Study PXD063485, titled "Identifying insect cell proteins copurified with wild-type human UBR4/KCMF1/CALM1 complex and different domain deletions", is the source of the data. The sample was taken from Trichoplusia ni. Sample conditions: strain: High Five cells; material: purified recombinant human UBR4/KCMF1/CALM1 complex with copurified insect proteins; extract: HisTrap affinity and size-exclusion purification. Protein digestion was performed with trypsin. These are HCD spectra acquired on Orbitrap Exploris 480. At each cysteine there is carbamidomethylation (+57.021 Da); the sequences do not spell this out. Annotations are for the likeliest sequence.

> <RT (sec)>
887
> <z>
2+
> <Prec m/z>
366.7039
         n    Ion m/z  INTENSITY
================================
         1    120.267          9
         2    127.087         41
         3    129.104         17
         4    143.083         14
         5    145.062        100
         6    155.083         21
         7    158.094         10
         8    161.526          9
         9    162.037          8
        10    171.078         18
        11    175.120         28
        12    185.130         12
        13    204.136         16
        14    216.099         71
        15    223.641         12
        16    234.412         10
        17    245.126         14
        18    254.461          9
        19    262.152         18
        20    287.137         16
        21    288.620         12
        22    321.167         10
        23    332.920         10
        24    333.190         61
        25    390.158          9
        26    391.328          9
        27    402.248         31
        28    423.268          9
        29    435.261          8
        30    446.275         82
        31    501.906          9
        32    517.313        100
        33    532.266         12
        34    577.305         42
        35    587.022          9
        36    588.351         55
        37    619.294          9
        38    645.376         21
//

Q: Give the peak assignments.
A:
mz,ion
143.08,int(AA)
145.06,b2
158.09,y1-NH3
175.12,y1
185.13,int(AL)
216.10,b3
223.64,y4++
245.13,y2-NH3
262.15,y2
287.14,b4
333.19,y3
446.28,y4
517.31,y5
588.35,y6
645.38,y7

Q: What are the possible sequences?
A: SGAALASR (99%)